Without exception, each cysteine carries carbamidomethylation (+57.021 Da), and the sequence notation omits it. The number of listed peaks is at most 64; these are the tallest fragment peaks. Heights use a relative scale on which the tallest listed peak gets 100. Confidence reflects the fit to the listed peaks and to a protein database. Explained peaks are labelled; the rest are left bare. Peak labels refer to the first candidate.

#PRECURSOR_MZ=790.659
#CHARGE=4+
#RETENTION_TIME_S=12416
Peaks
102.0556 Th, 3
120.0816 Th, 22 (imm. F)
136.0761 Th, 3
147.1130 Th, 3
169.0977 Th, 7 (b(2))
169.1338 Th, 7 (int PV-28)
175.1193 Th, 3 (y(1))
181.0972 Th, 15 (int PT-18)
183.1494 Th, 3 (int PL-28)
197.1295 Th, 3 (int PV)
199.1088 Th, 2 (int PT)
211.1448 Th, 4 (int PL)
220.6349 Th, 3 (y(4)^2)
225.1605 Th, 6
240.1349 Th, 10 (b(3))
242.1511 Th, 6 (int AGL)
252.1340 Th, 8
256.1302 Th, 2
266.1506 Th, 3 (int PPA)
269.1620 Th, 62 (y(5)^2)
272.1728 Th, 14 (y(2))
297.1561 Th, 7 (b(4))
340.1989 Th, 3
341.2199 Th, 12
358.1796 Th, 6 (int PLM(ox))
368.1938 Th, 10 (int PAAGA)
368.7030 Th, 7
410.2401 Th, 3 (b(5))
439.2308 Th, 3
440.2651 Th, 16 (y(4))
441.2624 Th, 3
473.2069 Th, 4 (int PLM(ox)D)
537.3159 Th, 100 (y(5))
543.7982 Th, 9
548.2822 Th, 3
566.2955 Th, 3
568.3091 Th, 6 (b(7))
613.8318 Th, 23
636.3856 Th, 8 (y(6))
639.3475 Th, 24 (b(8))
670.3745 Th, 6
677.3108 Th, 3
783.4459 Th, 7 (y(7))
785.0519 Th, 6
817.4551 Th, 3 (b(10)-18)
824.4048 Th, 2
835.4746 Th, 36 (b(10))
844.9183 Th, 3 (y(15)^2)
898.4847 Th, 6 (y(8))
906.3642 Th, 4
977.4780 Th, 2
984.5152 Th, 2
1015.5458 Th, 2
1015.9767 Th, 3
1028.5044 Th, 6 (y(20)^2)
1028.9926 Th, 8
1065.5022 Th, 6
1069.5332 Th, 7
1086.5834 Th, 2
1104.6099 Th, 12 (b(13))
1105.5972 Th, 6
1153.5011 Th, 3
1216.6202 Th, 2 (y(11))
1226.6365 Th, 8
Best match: PAAGLSAAPVPTAPAAGAPLM(ox)DFGNDFVPPAPR (99%)
Modified residues: oxidation on M21
Theoretical neutral mass: 3158.5859 Da
Intensity explained: 72%
Backbone bonds with an ion: 17 of 32
Precursor neutral mass: 3158.607 Da

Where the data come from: The specimen is from Homo sapiens. Conditions of this sample: material: colorectal tissue, microdissected cells (FFPE); clinical group: adenoma. The enzyme used for digestion was trypsin. Precursors were fragmented using HCD.